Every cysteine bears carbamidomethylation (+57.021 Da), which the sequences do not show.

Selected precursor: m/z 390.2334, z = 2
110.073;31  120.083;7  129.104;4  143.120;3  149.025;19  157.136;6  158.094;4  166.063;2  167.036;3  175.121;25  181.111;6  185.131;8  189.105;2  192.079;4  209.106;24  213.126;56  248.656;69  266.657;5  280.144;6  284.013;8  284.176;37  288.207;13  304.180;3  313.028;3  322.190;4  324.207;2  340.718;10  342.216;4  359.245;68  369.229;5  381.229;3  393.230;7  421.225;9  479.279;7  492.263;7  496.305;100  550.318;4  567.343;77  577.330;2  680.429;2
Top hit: (ac)-GLAHAIR
Confidence: confident, 98%
PTMs: acetylation on the N-terminus | Calculated mass: 778.4450 Da | Precursor error: +9.3 ppm | Share of listed intensity explained: 88% | Observed mass: 778.452 Da
Labelled peaks:
110.073: immonium H
158.094: y1-17
175.121: y1
181.111: internal-AH-28
185.131: a2
209.106: internal-AH
213.126: b2
248.656: y4(2+)
280.144: internal-AHA
284.176: y5(2+)
288.207: y2
322.190: internal-LAH
340.718: y6(2+)
342.216: y3-17
359.245: y3
381.229: parent-18(2+)
393.230: a4
421.225: b4
479.279: y4-17
492.263: b5
496.305: y4
550.318: y5-17
567.343: y5
680.429: y6

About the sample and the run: Sample origin: Homo sapiens. The protease here was trypsin. Note that fragmentation was by HCD.